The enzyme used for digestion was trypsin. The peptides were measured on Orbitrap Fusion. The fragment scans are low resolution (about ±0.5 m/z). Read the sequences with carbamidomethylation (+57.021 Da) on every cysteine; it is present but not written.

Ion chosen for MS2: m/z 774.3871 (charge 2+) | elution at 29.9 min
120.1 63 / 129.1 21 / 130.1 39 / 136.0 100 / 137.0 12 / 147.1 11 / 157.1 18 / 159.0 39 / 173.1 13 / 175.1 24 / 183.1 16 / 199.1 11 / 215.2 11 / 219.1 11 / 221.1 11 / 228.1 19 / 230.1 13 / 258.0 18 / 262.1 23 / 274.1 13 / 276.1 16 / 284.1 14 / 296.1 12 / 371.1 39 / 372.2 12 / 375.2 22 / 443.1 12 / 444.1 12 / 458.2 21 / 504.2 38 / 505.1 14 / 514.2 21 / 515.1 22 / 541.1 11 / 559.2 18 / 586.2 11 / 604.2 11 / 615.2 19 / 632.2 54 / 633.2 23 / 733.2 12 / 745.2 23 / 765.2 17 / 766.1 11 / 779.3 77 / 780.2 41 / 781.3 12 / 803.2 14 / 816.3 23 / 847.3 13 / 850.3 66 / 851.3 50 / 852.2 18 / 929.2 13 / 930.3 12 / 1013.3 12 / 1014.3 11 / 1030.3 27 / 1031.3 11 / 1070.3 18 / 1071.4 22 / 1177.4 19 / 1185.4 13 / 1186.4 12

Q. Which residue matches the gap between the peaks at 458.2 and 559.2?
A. Subtraction gives 101.0, which matches the residue mass of threonine (T) (101.0).

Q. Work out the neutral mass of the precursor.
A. 1546.760 Da [(m/z − 1.00728) × 2].

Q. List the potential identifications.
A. CPIFTLAWTPEGR (prob. 99%)

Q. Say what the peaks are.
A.
120.1	immonium F
157.1	y1-18
159.0	immonium W
175.1	y1
258.0	b2
371.1	b3
372.2	b3 iso1
458.2	y4
541.1	y5-18
559.2	y5
745.2	y6
765.2	parent-18^2+
803.2	b7
816.3	y7
929.2	y8
1030.3	y9
1031.3	y9 iso1
1177.4	y10